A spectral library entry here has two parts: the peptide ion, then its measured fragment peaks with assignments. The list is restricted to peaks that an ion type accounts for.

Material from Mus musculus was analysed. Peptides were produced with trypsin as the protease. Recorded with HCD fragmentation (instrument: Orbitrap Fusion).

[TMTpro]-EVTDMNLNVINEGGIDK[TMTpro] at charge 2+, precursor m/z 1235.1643
305.217 / 30 "intact tag"
434.260 / 60 "b1"
451.325 / 100 "y1"
533.328 / 53 "b2"
749.403 / 72 "b4"
793.477 / 34 "y5"
880.447 / 30 "b5"
922.525 / 34 "y6"
994.498 / 29 "b6"
1036.568 / 40 "y7"
1107.580 / 50 "b7"
1149.646 / 48 "y8"
1221.610 / 33 "b8"
Est. probability: 0.99